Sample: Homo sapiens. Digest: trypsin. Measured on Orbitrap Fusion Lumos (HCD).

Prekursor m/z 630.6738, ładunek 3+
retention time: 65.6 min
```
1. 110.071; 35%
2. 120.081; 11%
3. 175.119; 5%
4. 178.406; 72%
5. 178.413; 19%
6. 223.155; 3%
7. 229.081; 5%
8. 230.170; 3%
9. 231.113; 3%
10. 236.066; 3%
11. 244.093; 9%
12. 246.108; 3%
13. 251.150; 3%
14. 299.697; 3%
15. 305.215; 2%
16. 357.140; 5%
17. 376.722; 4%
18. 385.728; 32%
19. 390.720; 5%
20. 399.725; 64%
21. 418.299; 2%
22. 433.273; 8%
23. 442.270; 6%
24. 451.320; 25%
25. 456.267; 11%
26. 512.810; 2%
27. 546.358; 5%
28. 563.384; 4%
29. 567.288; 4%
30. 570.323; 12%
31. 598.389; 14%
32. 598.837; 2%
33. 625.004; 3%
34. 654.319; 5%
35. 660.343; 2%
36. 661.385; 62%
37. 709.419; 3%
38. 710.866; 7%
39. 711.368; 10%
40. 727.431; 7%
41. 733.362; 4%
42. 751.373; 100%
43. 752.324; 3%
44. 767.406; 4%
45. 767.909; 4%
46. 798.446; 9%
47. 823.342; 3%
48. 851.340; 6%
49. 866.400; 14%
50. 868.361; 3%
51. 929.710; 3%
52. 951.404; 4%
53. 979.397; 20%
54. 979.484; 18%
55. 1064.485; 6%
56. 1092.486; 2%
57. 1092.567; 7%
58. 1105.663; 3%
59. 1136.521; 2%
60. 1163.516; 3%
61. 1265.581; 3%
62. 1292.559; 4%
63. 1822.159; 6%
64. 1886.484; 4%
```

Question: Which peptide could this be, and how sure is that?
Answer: (tmtpro)-QLDHLLDPSSFTGR [very strong]

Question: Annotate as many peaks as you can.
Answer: 110.071 -> imm. H | 120.081 -> imm. F | 175.119 -> y1 | 223.155 -> int HL-CO | 251.150 -> int HL | 305.215 -> intact tag | 390.720 -> b4-H2O++ | 399.725 -> b4++ | 433.273 -> b1 | 456.267 -> b5++ | 512.810 -> b6++ | 546.358 -> b2 | 567.288 -> y5 | 570.323 -> b7++ | 654.319 -> y6 | 661.385 -> b3 | 733.362 -> y7-H2O | 751.373 -> y7 | 798.446 -> b4 | 866.400 -> y8 | 979.484 -> y9 | 1092.567 -> y10

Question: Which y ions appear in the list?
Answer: y1, y5, y6, y7, y8, y9 and y10.